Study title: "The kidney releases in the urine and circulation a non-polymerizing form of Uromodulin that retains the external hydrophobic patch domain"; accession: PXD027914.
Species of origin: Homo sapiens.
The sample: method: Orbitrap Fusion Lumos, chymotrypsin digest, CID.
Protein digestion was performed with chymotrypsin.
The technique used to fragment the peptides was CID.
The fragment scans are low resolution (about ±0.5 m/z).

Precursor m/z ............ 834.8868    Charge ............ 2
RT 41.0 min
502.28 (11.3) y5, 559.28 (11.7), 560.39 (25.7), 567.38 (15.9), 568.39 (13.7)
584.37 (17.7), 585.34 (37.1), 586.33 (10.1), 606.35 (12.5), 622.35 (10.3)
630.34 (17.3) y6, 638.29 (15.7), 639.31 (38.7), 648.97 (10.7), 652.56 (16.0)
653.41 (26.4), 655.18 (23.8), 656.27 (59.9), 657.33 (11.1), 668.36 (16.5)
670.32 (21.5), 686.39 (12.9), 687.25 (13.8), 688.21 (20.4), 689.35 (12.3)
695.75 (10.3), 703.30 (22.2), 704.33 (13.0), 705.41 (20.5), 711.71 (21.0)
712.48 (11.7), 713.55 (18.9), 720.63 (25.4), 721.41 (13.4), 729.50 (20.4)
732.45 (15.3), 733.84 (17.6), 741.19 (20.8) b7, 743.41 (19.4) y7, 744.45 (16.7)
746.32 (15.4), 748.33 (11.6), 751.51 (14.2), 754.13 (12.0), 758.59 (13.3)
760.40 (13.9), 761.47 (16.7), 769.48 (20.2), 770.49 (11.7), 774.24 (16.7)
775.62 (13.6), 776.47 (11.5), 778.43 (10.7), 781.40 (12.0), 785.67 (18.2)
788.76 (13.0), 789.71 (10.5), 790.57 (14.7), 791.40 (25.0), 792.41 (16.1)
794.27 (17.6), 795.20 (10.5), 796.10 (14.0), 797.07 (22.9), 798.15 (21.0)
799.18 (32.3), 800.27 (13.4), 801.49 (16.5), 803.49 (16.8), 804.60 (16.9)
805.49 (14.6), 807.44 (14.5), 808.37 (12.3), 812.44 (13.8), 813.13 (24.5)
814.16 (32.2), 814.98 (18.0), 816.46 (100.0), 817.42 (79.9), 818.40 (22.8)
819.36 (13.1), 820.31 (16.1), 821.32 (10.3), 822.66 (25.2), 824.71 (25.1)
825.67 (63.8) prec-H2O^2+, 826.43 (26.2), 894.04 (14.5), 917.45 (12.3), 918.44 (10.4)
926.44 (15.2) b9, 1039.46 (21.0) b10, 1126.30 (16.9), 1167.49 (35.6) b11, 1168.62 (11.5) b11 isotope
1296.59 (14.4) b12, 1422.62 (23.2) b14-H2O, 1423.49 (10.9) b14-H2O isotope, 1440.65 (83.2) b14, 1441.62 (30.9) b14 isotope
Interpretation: LC(cam)GAHSDGQLQEGSPI
ID confidence: secure, 99%
Precursor mass error: +1.0 ppm | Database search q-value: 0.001 | Source protein: Polymeric immunoglobulin receptor (PIGR, P01833) | Location: 324-339 | Stretches of unproven order: L1-D7, G8-Q9, G13-S14, P15-I16